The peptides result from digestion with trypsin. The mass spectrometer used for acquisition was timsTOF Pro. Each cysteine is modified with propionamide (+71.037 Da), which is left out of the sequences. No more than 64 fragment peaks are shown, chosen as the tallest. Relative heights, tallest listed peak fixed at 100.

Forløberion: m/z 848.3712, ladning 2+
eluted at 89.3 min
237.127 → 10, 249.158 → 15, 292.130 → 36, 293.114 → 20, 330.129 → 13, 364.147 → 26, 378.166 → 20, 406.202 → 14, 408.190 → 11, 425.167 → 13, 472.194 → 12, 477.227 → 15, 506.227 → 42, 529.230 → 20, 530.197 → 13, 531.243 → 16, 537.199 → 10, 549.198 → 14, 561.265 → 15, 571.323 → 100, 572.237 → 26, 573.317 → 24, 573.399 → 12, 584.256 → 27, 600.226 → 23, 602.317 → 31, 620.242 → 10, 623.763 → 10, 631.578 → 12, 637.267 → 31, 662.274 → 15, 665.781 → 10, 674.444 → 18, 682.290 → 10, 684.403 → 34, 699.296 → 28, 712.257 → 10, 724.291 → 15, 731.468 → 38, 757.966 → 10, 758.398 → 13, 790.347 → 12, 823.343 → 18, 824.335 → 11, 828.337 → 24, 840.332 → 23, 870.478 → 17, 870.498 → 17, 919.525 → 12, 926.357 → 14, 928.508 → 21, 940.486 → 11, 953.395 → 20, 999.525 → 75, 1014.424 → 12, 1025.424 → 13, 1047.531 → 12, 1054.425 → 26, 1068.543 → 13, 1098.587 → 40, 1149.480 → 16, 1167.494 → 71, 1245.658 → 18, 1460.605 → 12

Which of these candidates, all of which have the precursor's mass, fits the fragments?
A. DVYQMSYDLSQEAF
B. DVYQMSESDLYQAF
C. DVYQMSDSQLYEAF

C.

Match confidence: very high
Peak annotations: 237.127 [y2], 378.166 [b3], 506.227 [b4], 529.230 [y4], 620.242 [b5-NH3], 637.267 [b5], 724.291 [b6], 926.357 [b8], 1054.425 [b9], 1149.480 [b10-H2O], 1167.494 [b10]